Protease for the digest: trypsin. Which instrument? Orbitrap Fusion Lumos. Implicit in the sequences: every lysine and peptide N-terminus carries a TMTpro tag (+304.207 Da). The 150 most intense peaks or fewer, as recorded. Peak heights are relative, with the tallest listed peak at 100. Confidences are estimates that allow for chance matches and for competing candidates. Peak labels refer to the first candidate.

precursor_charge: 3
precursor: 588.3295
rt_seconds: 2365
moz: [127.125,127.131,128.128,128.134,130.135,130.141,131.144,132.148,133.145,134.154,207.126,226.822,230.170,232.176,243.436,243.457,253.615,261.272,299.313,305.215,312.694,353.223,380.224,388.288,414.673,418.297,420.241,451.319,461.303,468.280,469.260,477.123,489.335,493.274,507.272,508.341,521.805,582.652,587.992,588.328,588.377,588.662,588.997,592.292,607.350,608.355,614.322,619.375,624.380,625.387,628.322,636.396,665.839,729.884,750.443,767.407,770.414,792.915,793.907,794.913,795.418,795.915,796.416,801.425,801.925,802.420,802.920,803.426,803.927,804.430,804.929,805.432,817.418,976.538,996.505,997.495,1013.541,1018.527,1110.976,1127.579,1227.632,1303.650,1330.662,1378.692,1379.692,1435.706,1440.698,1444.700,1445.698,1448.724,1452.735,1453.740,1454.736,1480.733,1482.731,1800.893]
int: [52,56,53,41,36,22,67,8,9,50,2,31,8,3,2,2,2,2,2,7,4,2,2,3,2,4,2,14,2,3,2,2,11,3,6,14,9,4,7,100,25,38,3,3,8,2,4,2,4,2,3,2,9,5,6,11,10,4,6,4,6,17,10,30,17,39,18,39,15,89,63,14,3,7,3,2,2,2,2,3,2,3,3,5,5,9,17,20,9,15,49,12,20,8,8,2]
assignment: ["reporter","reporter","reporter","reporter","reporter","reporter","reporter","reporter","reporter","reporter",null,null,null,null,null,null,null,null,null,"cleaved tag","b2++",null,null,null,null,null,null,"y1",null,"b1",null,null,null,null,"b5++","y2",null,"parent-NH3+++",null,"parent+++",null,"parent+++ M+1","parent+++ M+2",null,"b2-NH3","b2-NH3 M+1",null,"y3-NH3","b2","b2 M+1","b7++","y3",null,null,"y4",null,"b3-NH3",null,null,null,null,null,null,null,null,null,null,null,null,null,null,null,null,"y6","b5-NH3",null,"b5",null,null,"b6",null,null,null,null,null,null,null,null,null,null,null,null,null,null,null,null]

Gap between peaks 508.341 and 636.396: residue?
A residue mass of 128.059, that of glutamine (Q), matches the observed gap of 128.055.

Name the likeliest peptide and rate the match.
YRYPENQGK
Reliability: almost certain, 99%
Competing matches: none close

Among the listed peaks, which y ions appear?
y1, y2, y3, y4 and y6.